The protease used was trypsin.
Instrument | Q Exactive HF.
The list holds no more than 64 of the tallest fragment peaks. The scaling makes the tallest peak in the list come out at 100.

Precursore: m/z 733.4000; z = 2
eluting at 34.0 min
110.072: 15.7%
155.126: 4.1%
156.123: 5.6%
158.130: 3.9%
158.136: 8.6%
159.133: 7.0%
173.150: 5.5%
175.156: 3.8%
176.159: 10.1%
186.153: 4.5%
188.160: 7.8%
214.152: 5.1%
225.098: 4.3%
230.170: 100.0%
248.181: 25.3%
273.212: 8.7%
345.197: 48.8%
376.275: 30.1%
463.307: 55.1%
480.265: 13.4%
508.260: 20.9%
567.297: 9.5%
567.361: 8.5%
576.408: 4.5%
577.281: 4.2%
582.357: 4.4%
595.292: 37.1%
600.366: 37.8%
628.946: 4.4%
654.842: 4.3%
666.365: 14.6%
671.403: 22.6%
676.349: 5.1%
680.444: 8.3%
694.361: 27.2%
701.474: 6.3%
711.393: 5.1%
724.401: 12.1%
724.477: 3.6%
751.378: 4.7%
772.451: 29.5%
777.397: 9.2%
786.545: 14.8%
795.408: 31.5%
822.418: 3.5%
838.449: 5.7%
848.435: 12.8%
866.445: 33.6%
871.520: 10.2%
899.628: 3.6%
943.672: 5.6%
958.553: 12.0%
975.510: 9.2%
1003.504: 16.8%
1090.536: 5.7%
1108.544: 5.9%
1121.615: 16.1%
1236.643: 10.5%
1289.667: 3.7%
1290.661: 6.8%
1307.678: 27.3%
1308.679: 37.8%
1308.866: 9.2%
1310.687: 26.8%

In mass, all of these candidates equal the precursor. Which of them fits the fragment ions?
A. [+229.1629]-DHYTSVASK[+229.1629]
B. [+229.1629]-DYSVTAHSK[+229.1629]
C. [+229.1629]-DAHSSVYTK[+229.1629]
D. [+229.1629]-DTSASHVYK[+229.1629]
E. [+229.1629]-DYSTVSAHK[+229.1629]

It is B, [+229.1629]-DYSVTAHSK[+229.1629]. b and y ions with a match: 6 for A, 16 for B, 4 for C, 4 for D and 10 for E.

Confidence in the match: 99%
Matched peaks: 110.072: imm H, 225.098: int. HS, 230.170: intact tag, 345.197: b(1), 376.275: y(1), 463.307: y(2), 480.265: a(2), 508.260: b(2), 567.297: a(3), 577.281: b(3)-H2O, 582.357: y(3)-H2O, 595.292: b(3), 600.366: y(3), 666.365: a(4), 671.403: y(4), 676.349: b(4)-H2O, 694.361: b(4), 724.401: precursor-H2O(2+), 772.451: y(5), 777.397: b(5)-H2O, 795.408: b(5), 838.449: a(6), 848.435: b(6)-H2O, 866.445: b(6), 871.520: y(6), 958.553: y(7), 975.510: a(7), 1003.504: b(7), 1090.536: b(8), 1121.615: y(8)